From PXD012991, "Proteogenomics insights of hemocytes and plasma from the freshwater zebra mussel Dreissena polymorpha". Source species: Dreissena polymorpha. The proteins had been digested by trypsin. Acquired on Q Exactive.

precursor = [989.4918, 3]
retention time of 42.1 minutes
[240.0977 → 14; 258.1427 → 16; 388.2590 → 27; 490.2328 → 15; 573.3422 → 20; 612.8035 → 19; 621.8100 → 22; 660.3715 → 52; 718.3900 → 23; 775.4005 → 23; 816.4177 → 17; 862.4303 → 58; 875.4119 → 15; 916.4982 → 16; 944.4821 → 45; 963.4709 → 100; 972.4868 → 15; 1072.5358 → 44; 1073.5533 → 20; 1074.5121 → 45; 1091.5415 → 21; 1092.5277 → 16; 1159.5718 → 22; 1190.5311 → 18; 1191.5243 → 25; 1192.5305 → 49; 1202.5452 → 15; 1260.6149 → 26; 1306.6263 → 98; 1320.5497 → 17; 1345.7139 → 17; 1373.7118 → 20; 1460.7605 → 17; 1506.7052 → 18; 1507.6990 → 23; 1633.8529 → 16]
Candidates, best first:
* LRTETSQQQSTISSLSQQTSDSGQLQK: 99%
Mods: none; Bond coverage: 15 of 26; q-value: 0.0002; Taxon: Dreissena polymorpha; Observed mass: 2965.454 Da; Residues whose order the peaks leave open: L1-Q7, S14-L15, S16-Q17, G23-Q24, L25-K27
Ions assigned:
m/z 258.1427: y2-NH3
m/z 388.2590: y3
m/z 573.3422: y5
m/z 621.8100: b11-H2O(2+)
m/z 660.3715: y6
m/z 775.4005: y7
m/z 816.4177: b7
m/z 862.4303: y8
m/z 944.4821: b8
m/z 963.4709: y9
m/z 1072.5358: b9
m/z 1074.5121: y10-NH3
m/z 1091.5415: y10
m/z 1159.5718: b10
m/z 1202.5452: y11-NH3
m/z 1260.6149: b11
m/z 1306.6263: y12
m/z 1345.7139: a12
m/z 1373.7118: b12
m/z 1460.7605: b13